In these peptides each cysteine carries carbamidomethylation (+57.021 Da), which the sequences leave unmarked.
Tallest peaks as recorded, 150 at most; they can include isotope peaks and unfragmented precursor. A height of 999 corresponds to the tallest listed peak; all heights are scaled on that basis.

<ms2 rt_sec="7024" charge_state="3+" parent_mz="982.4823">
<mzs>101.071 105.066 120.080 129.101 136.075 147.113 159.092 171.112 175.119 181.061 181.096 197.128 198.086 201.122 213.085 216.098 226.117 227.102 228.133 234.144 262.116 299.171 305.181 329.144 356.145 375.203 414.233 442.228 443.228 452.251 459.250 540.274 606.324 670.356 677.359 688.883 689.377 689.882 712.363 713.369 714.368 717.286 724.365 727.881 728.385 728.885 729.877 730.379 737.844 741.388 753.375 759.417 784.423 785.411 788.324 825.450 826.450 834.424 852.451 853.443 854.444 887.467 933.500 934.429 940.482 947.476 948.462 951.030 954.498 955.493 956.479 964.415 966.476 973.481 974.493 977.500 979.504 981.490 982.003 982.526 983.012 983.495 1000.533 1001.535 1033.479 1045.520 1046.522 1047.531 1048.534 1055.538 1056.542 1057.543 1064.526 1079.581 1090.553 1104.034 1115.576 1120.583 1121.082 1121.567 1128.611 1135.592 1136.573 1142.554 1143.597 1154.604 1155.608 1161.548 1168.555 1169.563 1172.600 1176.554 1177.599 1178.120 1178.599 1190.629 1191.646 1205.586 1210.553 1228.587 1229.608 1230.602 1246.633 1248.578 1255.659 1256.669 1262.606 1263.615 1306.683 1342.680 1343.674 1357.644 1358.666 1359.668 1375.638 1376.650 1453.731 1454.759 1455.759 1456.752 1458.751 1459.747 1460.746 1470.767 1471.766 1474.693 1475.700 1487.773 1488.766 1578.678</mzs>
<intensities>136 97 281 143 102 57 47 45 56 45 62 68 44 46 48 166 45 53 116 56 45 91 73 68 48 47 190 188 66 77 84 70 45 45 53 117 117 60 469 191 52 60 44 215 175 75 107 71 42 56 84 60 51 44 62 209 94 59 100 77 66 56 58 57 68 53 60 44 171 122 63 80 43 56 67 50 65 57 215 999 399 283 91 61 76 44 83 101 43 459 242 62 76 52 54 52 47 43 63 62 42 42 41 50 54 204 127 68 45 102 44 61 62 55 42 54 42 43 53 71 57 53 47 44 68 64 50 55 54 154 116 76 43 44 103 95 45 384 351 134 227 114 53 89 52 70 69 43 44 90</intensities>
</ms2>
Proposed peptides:
1. GLN(deam)GVPDVVECSFVQSTVTELPYFASK at M+1 - fairly high, 90%
Chemical formula: C132H202N30O44S
Monoisotopic mass: 2943.4212 Da
Intensity explained: 35%
Bonds covered: 17 of 26
Neutral mass: 2944.425 Da (M+1 peak)
Order not fixed by the main ion series: G1-L2, N3-V5, P6-V8, E10-F13, P22-Y23
Fragment annotation:
y1+: 147.113
y2+: 234.144
y3+: 305.181
y4+: 452.251
y6+: 712.363
y7+: 825.450
y8+: 954.498
y9+: 1055.538
y10+: 1154.604
y11+: 1255.659
y12+: 1342.680
y13+: 1470.767
y14++: 785.411
b2+: 171.112
b5+: 442.228
b8+: 753.375
b9+: 852.451
b13+: 1375.638
b14+: 1474.693
y1-H2O+: 129.101
y13-NH3+: 1453.731
y17-H2O++: 973.481
b9-H2O+: 834.424
b12-H2O+: 1210.553
a5+: 414.233
int(FVQ): 375.203
imm. Q: 101.071
imm. F: 120.080
imm. Y: 136.075
b5+ M+1: 443.228
y6+ M+1: 713.369
y6+ M+2: 714.368
y7+ M+1: 826.450
y8+ M+1: 955.493
y9+ M+1: 1056.542
y9+ M+2: 1057.543
y10+ M+1: 1155.608
y11+ M+1: 1256.669
y12+ M+1: 1343.674
b13+ M+1: 1376.650
y13+ M+1: 1471.766
b14+ M+1: 1475.700

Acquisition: Bead-beating lysis in 5% SDS, S-Trap digestion with trypsin, 1 µg peptides on 75 cm PepMap C18 nanoLC, 140 min gradient, Orbitrap Exploris 480 DDA top-15. Sample details: material: tempeh; extract: SDS lysate, S-Trap tryptic peptides. The digestion used trypsin. Run on Orbitrap Exploris 480, fragmented with HCD.